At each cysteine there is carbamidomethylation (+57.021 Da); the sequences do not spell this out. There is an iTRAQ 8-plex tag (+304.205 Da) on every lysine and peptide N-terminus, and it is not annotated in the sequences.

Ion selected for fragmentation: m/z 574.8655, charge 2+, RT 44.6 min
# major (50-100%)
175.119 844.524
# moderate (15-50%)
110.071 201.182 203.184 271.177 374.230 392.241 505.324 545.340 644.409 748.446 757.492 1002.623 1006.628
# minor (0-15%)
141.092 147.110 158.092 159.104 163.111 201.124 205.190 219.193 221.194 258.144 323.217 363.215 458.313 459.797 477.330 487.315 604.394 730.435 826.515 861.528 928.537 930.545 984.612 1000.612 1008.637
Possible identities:
1. SLVSGLIR (0.90)
2. SLVSGIIR (0.10)
Modifications: only the fixed ones | Elemental formula: C44[13C]7H93N14[15N]O14 | Calculated mass: 1147.7232 Da | Intensity explained: 42% | Backbone bonds with an ion: 7 of 7 | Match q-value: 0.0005 | Precursor neutral mass: 1147.716 Da | Order not fixed by the main ion series: none
Assignments, assuming the first:
y1: 175.119
b2: 505.324
b1: 392.241
b5: 748.446
y5: 545.340
y2-17: 271.177
y7: 757.492
y6: 644.409
SGL internal: 258.144
b3: 604.394
y1-17: 158.092
b6: 861.528
a2: 477.330
b5-18: 730.435
b2-18: 487.315
y4: 458.313

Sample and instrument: The material is from Capra hircus. Recorded for this sample: strain: Anhui white goat; material: ovary; itraq mix: prepubertal and pubertal ovaries. Proteolytic enzyme: trypsin. These spectra were measured on Q Exactive HF.